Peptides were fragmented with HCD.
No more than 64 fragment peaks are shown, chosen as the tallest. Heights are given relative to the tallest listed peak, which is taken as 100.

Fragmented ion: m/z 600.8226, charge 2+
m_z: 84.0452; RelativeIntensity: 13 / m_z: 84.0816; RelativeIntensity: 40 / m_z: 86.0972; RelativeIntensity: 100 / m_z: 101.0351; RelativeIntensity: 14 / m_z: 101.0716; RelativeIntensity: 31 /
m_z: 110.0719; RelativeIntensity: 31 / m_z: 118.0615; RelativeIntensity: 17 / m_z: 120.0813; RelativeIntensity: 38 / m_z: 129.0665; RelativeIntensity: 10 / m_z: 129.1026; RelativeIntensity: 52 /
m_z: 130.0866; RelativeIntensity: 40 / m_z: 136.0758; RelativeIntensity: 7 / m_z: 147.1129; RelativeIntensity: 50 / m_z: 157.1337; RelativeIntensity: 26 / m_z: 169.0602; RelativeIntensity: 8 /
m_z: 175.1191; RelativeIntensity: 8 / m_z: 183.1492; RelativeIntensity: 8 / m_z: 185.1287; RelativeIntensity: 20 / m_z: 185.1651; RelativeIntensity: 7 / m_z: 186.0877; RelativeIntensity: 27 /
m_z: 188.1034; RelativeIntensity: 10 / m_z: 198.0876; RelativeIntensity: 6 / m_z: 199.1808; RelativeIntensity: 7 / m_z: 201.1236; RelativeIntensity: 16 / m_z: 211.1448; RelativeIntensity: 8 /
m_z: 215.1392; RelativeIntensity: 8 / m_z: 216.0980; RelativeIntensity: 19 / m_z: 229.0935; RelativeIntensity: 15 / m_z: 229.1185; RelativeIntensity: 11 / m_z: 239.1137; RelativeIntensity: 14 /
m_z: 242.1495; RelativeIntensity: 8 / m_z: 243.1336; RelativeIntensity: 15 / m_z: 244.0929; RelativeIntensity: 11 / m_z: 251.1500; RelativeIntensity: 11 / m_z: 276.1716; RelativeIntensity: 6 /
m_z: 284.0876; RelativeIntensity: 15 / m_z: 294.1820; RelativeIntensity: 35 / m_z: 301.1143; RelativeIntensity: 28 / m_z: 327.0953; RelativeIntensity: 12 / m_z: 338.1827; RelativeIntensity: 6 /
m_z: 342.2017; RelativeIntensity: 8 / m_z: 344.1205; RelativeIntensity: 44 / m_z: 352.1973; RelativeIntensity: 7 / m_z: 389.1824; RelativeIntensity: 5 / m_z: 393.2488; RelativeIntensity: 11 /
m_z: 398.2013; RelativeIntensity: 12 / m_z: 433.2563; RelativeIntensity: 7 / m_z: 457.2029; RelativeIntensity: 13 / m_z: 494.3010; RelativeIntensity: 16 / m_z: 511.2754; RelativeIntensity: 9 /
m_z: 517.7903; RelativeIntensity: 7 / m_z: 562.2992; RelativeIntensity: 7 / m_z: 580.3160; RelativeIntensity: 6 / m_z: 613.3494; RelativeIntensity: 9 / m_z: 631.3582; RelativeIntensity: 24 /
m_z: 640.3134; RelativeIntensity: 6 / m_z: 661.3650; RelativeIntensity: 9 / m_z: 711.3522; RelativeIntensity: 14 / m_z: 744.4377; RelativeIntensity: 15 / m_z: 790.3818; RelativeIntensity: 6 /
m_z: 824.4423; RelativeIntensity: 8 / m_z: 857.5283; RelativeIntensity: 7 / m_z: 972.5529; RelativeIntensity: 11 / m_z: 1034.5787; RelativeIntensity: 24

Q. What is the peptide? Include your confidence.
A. [Carbamyl]-GQDLLHTVFK
Posterior probability: 99%
Lower-ranked matches: -

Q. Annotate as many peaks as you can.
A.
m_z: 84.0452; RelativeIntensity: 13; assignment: Q-NH3 immonium / m_z: 84.0816; RelativeIntensity: 40; assignment: K-NH3 immonium / m_z: 86.0972; RelativeIntensity: 100; assignment: L/I immonium / m_z: 101.0351; RelativeIntensity: 14; assignment: b1 / m_z: 101.0716; RelativeIntensity: 31; assignment: Q immonium /
m_z: 110.0719; RelativeIntensity: 31; assignment: H immonium / m_z: 118.0615; RelativeIntensity: 17; assignment: ? / m_z: 120.0813; RelativeIntensity: 38; assignment: F immonium / m_z: 129.0665; RelativeIntensity: 10; assignment: ? / m_z: 129.1026; RelativeIntensity: 52; assignment: y1-H2O /
m_z: 130.0866; RelativeIntensity: 40; assignment: y1-NH3 / m_z: 136.0758; RelativeIntensity: 7; assignment: ? / m_z: 147.1129; RelativeIntensity: 50; assignment: y1 / m_z: 157.1337; RelativeIntensity: 26; assignment: ? / m_z: 169.0602; RelativeIntensity: 8; assignment: ? /
m_z: 175.1191; RelativeIntensity: 8; assignment: ? / m_z: 183.1492; RelativeIntensity: 8; assignment: ? / m_z: 185.1287; RelativeIntensity: 20; assignment: ? / m_z: 185.1651; RelativeIntensity: 7; assignment: ? / m_z: 186.0877; RelativeIntensity: 27; assignment: ? /
m_z: 188.1034; RelativeIntensity: 10; assignment: ? / m_z: 198.0876; RelativeIntensity: 6; assignment: ? / m_z: 199.1808; RelativeIntensity: 7; assignment: ? / m_z: 201.1236; RelativeIntensity: 16; assignment: internal TV / m_z: 211.1448; RelativeIntensity: 8; assignment: ? /
m_z: 215.1392; RelativeIntensity: 8; assignment: ? / m_z: 216.0980; RelativeIntensity: 19; assignment: internal QD-CO / m_z: 229.0935; RelativeIntensity: 15; assignment: b2 / m_z: 229.1185; RelativeIntensity: 11; assignment: internal DL / m_z: 239.1137; RelativeIntensity: 14; assignment: internal HT /
m_z: 242.1495; RelativeIntensity: 8; assignment: ? / m_z: 243.1336; RelativeIntensity: 15; assignment: ? / m_z: 244.0929; RelativeIntensity: 11; assignment: internal QD / m_z: 251.1500; RelativeIntensity: 11; assignment: internal LH / m_z: 276.1716; RelativeIntensity: 6; assignment: y2-H2O /
m_z: 284.0876; RelativeIntensity: 15; assignment: ? / m_z: 294.1820; RelativeIntensity: 35; assignment: y2 / m_z: 301.1143; RelativeIntensity: 28; assignment: ? / m_z: 327.0953; RelativeIntensity: 12; assignment: b3-NH3 / m_z: 338.1827; RelativeIntensity: 6; assignment: internal HTV /
m_z: 342.2017; RelativeIntensity: 8; assignment: internal DLL / m_z: 344.1205; RelativeIntensity: 44; assignment: b3 / m_z: 352.1973; RelativeIntensity: 7; assignment: internal LHT / m_z: 389.1824; RelativeIntensity: 5; assignment: ? / m_z: 393.2488; RelativeIntensity: 11; assignment: y3 /
m_z: 398.2013; RelativeIntensity: 12; assignment: ? / m_z: 433.2563; RelativeIntensity: 7; assignment: ? / m_z: 457.2029; RelativeIntensity: 13; assignment: b4 / m_z: 494.3010; RelativeIntensity: 16; assignment: y4 / m_z: 511.2754; RelativeIntensity: 9; assignment: ? /
m_z: 517.7903; RelativeIntensity: 7; assignment: ? / m_z: 562.2992; RelativeIntensity: 7; assignment: ? / m_z: 580.3160; RelativeIntensity: 6; assignment: ? / m_z: 613.3494; RelativeIntensity: 9; assignment: y5-H2O / m_z: 631.3582; RelativeIntensity: 24; assignment: y5 /
m_z: 640.3134; RelativeIntensity: 6; assignment: ? / m_z: 661.3650; RelativeIntensity: 9; assignment: ? / m_z: 711.3522; RelativeIntensity: 14; assignment: ? / m_z: 744.4377; RelativeIntensity: 15; assignment: y6 / m_z: 790.3818; RelativeIntensity: 6; assignment: b7-H2O /
m_z: 824.4423; RelativeIntensity: 8; assignment: ? / m_z: 857.5283; RelativeIntensity: 7; assignment: y7 / m_z: 972.5529; RelativeIntensity: 11; assignment: y8 / m_z: 1034.5787; RelativeIntensity: 24; assignment: ?